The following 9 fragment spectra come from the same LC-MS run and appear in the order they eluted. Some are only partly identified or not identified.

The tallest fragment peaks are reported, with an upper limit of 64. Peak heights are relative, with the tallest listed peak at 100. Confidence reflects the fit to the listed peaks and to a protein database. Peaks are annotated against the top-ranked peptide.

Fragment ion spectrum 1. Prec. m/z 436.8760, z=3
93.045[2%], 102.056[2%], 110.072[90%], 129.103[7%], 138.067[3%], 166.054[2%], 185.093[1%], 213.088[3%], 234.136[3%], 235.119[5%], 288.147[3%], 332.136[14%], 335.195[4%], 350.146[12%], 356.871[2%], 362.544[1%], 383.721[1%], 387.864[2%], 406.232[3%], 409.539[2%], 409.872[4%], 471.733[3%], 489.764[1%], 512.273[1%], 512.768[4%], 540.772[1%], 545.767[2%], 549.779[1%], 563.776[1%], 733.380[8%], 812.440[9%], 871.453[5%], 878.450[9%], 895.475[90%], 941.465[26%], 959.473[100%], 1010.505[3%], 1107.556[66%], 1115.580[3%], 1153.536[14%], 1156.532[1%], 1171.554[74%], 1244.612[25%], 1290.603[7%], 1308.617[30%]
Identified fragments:
102.056	imm(E)
110.072	imm(H)
166.054	y1+
185.093	int(PS)
213.088	int(PD)
235.119	b2+
332.136	b3-H2O+
350.146	b3+
471.733	y8-NH3++
563.776	b10-NH3++
733.380	y6+
895.475	y8-CH4SO+
941.465	y8-H2O+
959.473	y8+
1010.505	y9-CH4SO+
1107.556	y10-CH4SO+
1153.536	y10-H2O+
1171.554	y10+
1308.617	precursor+
Putative peptide: HPDPERRPSAM[Oxidation]
How sure: 0.85
Lower-ranked matches: none close
PTMs: oxidation on M11; Intensity explained: 84%; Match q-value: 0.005

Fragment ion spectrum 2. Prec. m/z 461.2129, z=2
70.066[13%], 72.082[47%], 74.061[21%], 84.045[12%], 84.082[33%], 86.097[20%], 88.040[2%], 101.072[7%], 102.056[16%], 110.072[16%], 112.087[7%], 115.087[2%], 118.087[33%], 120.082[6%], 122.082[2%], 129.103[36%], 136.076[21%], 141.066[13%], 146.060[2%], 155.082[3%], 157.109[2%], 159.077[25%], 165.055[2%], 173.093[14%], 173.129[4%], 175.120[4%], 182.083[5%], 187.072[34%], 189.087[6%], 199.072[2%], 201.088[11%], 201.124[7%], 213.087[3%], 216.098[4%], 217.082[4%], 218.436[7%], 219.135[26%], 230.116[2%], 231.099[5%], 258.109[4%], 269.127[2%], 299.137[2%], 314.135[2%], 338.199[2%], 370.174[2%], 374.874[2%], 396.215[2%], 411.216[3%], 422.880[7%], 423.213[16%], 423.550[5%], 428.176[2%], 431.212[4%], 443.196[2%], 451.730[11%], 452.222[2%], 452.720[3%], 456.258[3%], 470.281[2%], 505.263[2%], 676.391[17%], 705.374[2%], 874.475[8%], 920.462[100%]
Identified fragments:
72.082	imm(V)
74.061	imm(T)
84.045	imm(E-H2O)
101.072	imm(Q)
102.056	imm(E)
118.087	y1+
159.077	a2+
187.072	b2+
201.124	y2-H2O+
219.135	y2+
230.116	a3+
258.109	b3+
431.212	y4-H2O+
Putative peptide: GEASQTETV
How sure: 0.30
Lower-ranked matches: none close

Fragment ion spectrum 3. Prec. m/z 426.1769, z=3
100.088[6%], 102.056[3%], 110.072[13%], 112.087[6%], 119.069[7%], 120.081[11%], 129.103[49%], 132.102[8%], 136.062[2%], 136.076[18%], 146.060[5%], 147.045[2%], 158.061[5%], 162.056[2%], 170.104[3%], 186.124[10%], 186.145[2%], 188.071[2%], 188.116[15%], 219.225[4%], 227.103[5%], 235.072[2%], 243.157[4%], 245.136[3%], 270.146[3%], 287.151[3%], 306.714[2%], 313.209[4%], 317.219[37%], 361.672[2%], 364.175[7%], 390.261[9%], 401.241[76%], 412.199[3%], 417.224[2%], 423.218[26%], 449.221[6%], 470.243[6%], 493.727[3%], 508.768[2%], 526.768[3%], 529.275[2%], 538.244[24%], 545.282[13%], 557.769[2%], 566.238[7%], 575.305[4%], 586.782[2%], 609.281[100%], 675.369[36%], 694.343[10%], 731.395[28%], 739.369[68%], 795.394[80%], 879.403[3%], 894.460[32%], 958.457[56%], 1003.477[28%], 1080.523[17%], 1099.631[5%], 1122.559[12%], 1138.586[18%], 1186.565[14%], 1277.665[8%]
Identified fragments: none
Putative peptide: unassigned

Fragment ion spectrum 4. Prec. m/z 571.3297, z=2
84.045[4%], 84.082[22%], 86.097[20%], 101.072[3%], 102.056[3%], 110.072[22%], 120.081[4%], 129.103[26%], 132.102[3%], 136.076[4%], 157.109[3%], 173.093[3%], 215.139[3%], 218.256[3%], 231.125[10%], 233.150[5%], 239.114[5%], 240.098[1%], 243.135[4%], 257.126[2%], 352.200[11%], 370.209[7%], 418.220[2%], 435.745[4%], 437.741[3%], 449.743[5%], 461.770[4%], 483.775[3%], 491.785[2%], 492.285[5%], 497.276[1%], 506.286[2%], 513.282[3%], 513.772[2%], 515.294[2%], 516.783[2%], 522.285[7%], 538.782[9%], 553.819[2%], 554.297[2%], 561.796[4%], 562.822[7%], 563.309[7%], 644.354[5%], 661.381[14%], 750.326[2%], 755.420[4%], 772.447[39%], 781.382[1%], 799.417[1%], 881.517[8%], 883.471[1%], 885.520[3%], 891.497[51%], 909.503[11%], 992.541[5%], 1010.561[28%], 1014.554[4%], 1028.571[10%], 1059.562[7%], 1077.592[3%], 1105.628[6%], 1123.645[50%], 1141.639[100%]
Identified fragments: none
Putative peptide: no reliable match

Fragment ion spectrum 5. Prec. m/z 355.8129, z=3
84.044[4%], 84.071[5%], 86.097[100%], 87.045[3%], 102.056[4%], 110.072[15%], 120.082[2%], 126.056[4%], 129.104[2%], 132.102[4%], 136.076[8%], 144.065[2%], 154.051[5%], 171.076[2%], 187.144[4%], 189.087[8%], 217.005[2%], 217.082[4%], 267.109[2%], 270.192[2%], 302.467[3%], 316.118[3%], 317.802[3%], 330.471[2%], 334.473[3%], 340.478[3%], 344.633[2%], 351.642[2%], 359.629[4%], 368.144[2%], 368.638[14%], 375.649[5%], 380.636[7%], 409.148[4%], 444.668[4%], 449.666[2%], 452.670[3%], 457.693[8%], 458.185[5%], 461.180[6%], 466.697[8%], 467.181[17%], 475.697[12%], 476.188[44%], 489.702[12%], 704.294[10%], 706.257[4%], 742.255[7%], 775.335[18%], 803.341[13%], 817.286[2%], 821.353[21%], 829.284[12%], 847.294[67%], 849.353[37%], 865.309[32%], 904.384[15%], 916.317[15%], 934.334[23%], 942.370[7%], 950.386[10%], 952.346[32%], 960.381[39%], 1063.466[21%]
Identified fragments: none
Putative peptide: unidentified

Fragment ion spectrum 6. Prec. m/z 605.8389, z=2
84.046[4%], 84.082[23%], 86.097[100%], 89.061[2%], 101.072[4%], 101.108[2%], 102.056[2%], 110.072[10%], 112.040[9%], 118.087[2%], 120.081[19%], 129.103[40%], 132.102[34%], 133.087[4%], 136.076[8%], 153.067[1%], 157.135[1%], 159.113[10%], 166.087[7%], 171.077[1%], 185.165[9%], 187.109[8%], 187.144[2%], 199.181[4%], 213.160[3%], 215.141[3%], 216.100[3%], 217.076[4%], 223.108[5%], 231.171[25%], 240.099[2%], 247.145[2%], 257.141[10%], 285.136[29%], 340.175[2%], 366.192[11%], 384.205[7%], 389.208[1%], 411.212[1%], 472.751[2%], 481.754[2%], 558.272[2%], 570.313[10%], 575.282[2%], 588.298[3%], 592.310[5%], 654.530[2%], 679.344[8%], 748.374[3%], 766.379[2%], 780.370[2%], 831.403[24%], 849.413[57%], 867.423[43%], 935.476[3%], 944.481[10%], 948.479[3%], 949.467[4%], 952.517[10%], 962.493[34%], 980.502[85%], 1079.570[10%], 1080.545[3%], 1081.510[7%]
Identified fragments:
84.046	imm(Q-NH3)
84.082	imm(K-NH3)
86.097	imm(L/I)
101.072	imm(Q)
101.108	a1+
120.081	imm(F)
132.102	y1+
187.144	int(TL-CO)
213.160	y2-H2O+
215.141	int(TL)
216.100	int(SQ)
231.171	y2+
340.175	b6++
481.754	b9-H2O++
575.282	b5-NH3+
592.310	b5+
679.344	b6+
766.379	b7+
849.413	b8-H2O+
867.423	b8+
952.517	a9+
962.493	b9-H2O+
980.502	b9+
1079.570	b10+
Putative peptide: KTFSQSSTLVI
How sure: 0.95
Lower-ranked matches: none close
PTMs: none; Intensity explained: 64%; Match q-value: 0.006

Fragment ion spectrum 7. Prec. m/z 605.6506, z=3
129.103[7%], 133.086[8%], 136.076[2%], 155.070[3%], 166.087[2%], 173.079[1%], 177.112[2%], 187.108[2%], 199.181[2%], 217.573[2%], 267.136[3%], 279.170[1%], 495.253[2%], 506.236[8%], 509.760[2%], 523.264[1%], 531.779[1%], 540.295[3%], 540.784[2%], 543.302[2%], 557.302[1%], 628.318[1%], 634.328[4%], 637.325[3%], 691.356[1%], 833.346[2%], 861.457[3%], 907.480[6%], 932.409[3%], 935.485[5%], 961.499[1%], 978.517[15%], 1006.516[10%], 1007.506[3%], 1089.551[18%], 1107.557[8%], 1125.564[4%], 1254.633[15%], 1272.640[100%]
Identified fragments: none
Putative peptide: unassigned

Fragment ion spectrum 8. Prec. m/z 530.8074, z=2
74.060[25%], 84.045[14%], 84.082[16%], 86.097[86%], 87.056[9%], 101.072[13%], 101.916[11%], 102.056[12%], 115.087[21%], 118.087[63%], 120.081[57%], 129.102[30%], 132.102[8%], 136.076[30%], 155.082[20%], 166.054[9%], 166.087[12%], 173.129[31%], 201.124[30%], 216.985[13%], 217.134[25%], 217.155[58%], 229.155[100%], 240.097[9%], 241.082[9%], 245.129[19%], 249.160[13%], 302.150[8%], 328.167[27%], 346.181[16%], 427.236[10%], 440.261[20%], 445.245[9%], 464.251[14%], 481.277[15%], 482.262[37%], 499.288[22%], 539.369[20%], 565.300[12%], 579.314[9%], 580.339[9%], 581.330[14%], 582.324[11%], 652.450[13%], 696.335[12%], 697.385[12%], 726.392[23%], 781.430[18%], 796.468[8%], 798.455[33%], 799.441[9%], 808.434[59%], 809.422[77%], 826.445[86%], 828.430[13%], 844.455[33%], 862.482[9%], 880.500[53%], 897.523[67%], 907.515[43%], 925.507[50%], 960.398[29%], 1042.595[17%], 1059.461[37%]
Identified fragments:
74.060	imm(T)
84.045	imm(E-H2O)
84.082	imm(K-NH3)
86.097	imm(L/I)
101.072	a1+
102.056	imm(E)
118.087	y1+
120.081	imm(F)
217.155	y2+
240.097	b2-H2O+
241.082	b2-NH3+
445.245	int(PFTV)
481.277	b4-H2O+
482.262	b4-NH3+
499.288	b4+
579.314	b5-NH3+
726.392	b6-NH3+
826.445	b7-H2O+
844.455	b7+
925.507	b8-H2O+
Putative peptide: QEKLPFTVV
How sure: 0.85
Lower-ranked matches: none close
PTMs: none; Intensity explained: 38%; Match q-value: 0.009

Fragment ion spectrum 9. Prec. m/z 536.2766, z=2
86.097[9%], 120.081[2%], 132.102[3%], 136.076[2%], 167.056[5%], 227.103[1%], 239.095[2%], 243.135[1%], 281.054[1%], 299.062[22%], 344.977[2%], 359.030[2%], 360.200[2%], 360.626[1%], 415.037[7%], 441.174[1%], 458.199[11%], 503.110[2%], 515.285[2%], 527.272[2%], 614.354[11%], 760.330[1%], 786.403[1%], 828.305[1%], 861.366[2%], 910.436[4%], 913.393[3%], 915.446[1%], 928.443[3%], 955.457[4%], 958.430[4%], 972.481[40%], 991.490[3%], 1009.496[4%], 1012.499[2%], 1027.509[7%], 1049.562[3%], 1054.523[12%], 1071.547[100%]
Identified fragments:
86.097	imm(L/I)
132.102	y1+
441.174	b4-NH3+
458.199	b4+
527.272	precursor-H2O++
614.354	y6+
786.403	y8+
915.446	y9+
1071.547	precursor+
Putative peptide: REDGSLQGPI
How sure: 0.30
Lower-ranked matches: none close

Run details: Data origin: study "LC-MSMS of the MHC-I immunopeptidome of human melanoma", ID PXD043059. The sample under study is from Homo sapiens. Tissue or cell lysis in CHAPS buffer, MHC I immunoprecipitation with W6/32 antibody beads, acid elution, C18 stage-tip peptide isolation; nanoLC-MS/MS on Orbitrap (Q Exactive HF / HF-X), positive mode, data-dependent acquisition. Conditions of this sample: extract: MHC class I immunoprecipitated peptides. No protease was used to prepare these peptides.